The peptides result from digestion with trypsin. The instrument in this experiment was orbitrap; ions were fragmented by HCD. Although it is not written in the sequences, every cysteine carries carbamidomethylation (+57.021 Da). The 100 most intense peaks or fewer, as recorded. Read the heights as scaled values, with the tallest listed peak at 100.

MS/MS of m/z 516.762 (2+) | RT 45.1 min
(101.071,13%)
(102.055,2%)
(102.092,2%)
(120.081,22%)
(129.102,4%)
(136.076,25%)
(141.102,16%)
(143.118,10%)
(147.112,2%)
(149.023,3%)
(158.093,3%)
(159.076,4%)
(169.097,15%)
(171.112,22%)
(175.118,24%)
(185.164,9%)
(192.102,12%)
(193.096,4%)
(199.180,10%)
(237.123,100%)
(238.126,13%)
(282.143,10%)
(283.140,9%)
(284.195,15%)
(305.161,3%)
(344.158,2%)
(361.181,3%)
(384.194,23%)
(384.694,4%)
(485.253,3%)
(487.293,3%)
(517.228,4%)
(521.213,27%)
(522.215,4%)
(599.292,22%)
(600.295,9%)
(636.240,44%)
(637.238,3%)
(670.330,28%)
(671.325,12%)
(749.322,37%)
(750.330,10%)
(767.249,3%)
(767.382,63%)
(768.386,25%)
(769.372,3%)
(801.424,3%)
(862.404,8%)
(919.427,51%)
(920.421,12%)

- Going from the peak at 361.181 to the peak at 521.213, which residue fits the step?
  With a residue mass of 160.031, cysteine (C) with carbamidomethylation matches the gap of 160.032.

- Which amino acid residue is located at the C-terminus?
  R (arginine).

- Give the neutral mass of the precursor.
  1031.509 Da, from (m/z − 1.00728) × 2.

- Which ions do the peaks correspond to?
  175.118 (y1); 361.181 (y3); 521.213 (y4); 636.240 (y5); 749.322 (y6); 862.404 (y7); 919.427 (y8); 171.112 (b2); 284.195 (b3); 158.093 (y1-NH3); 344.158 (y3-NH3); 143.118 (a2); 102.055 (imm. E); 522.215 (y4 13C); 637.238 (y5 13C); 750.330 (y6 13C)

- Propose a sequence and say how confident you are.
  IGLIDCGER, 0.99

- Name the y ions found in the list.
  y1, y3, y4, y5, y6, y7 and y8.